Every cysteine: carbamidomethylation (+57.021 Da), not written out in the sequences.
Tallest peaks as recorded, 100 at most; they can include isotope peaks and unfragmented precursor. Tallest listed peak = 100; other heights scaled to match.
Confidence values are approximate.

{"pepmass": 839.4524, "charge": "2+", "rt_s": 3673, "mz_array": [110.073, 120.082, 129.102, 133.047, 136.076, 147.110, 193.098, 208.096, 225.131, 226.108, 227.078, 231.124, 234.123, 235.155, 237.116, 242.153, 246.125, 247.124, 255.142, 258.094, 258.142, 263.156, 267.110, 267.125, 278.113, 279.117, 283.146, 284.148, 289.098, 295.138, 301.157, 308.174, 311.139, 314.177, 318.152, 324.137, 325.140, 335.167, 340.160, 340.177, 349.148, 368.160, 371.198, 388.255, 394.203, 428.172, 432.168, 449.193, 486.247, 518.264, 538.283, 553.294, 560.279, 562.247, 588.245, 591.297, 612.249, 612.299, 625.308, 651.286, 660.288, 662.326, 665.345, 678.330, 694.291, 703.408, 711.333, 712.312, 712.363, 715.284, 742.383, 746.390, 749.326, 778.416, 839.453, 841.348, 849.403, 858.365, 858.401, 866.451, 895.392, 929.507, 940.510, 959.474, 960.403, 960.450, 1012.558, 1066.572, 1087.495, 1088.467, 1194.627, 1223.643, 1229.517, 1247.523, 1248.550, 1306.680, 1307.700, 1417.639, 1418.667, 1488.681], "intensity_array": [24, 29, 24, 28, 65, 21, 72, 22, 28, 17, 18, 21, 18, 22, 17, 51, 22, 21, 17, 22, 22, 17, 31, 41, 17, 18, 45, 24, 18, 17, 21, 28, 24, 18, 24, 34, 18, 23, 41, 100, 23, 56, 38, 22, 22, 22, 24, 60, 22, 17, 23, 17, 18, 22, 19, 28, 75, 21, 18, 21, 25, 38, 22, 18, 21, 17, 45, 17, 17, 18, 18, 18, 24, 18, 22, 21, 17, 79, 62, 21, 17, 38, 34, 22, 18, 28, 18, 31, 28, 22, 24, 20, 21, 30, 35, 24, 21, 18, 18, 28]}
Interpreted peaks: 147.11 = y1; 388.26 = y3; 703.41 = y6; 866.45 = y7; 1066.57 = y9; 1194.63 = y10; 1307.70 = y11; 242.15 = b2; 371.20 = b3; 129.10 = y1-H2O; 258.14 = y2-NH3; 839.45 = precursor++; 136.08 = Imm-Y
Candidate: LQELQTVYDTVLQK, probability 0.90
Theoretical neutral mass: 1676.8985 Da | Source protein: Nesprin-1 (Syne1, Q6ZWR6) | Taxon: Mus musculus | Residues the ladder does not order: L1-Q2, T6-V7, D9-V11, L12-Q13

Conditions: Sample species: Mus musculus. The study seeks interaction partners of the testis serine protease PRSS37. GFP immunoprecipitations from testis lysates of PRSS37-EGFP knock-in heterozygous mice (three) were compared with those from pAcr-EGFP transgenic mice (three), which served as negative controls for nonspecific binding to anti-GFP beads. Recorded for this sample: material: testis; genotype: pAcr-EGFP transgenic; extract: anti-GFP immunoprecipitation. Digestion of the proteins employed trypsin. Tandem mass spectra were obtained on TripleTOF 5600.